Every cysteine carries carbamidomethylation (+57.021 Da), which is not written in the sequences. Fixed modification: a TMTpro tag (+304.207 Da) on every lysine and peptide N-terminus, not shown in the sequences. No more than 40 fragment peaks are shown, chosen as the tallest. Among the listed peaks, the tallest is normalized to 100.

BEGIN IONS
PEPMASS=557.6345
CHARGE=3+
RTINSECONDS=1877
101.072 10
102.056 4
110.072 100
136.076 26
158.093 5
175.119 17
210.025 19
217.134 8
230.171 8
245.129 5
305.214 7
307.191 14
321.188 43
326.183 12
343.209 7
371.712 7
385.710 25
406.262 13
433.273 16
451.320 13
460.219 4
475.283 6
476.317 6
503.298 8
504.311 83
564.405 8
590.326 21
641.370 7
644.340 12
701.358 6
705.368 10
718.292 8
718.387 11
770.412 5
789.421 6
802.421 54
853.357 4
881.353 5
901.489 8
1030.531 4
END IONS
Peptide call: GAAHEVPFSQPAR (0.99)
Modifications: only the fixed ones; Chemical formula: C68[13C]7H116N20[15N]2O21; Mass error: -2.6 ppm; Intensity explained: 69%
Peak annotations: 101.072: imm Q, 102.056: imm E, 110.072: imm H, 158.093: y1-NH3, 175.119: y1, 217.134: int(PF-CO), 245.129: int(PF), 305.214: intact tag, 321.188: b4++, 326.183: y3-NH3, 343.209: y3, 385.710: b5++, 433.273: b2, 460.219: int(PFSQ), 476.317: a3, 504.311: b3, 641.370: b4, 705.368: y6, 770.412: b5, 802.421: y7, 901.489: y8, 1030.531: y9

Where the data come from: Organism of origin: Arabidopsis thaliana. Sample details: material: seedlings; medium: MS solid medium. The protease used was trypsin. Mass spectrometer: Q Exactive HF. Fragmentation method: HCD.